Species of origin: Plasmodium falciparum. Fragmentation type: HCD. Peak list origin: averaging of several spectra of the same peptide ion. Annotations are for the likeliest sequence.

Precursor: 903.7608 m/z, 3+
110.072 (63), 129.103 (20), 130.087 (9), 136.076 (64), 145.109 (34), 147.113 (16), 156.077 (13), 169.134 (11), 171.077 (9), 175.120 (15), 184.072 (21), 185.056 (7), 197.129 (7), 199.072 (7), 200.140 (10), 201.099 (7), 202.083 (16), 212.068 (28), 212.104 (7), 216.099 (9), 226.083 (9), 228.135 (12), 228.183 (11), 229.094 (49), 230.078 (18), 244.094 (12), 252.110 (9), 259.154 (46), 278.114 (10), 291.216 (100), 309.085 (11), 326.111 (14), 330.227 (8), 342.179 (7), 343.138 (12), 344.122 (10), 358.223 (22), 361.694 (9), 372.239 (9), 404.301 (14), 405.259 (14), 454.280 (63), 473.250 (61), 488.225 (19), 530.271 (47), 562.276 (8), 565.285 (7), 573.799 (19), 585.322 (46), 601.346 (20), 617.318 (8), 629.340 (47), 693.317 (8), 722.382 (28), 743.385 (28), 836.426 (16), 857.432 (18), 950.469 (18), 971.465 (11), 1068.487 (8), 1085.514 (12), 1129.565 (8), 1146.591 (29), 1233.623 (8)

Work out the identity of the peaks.
- y1, 291.216
- y2, 454.280
- y3, 585.322
- y4, 722.382
- y4 2+, 361.694
- y5, 836.426
- y6, 950.469
- y8, 1146.591
- y8 2+, 573.799
- y9, 1233.623
- y9 2+, 617.318
- b1, 259.154
- b2, 358.223
- b3, 473.250
- b4, 530.271
- b5, 629.340
- b6, 743.385
- b7, 857.432
- b8, 971.465
- b9, 1085.514
- y8-NH3, 1129.565
- y8-NH3 2+, 565.285
- b9-NH3, 1068.487
- a2, 330.227
- a5, 601.346
- internal PV-CO, 169.134
- internal NS-H2O, 184.072
- internal PV, 197.129
- internal NN-CO, 201.099
- internal NS, 202.083
- internal NN, 229.094
- internal NH, 252.110
- internal NY, 278.114
- internal NNN, 343.138
- internal PVNNH, 562.276
- internal PVNNHM, 693.317
- Imm-H, 110.072
- Imm-Y, 136.076
- intact tag, 145.109

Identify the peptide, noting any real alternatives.
[iTRAQ4plex]-NVDGVNNNNYNNSPVNNHMYK[iTRAQ4plex] (99%)

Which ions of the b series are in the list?
b1, b2, b3, b4, b5, b6, b7, b8 and b9.